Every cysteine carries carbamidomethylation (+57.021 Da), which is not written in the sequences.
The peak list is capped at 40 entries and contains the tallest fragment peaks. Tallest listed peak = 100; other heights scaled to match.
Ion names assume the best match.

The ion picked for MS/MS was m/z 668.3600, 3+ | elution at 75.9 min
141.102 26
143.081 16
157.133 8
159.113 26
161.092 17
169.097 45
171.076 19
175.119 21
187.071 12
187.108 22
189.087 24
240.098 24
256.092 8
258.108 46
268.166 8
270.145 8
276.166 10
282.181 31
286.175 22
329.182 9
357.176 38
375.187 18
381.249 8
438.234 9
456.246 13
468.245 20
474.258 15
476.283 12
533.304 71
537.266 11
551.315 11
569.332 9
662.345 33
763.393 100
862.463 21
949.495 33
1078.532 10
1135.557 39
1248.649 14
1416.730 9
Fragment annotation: y1 175.119, y2 276.166, y4 476.283, y5 533.304, y6 662.345, y7 763.393, y8 862.463, y9 949.495, y10 1078.532, y11 1135.557, y12 1248.649, y14 1416.730, b2 189.087, b4 375.187, b5 474.258, b2-H2O 171.076, b3-H2O 258.108, b4-H2O 357.176, b5-H2O 456.246, b6-H2O 569.332, a2 161.092, internal PA-CO 141.102, internal SV-CO 159.113, internal PA 169.097, internal GE 187.071, internal SV 187.108, internal SVV-H2O 268.166, internal LPA 282.181, internal SVV 286.175, internal VLPA 381.249, internal PALGE 468.245
Top candidate: STSVVLPALGESVTEGTVTR
Confidence: 0.99
Chemical formula: C85H147N23O32; Theoretical neutral mass: 2002.0582 Da; Error: -0.0 ppm; Share of listed intensity explained: 88%; Cleavages seen: 15 of 19; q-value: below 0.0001; Measured neutral mass: 2002.058 Da; Residues whose order the peaks leave open: S1-T2, S3-V4, P7-A8, T17-V18

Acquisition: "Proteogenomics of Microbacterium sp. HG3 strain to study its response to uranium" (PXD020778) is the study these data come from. The sample was sourced from Microbacterium sp. Conditions of this sample: strain: HG3. The protease used was trypsin. The experiment used Q Exactive HF as its mass spectrometer.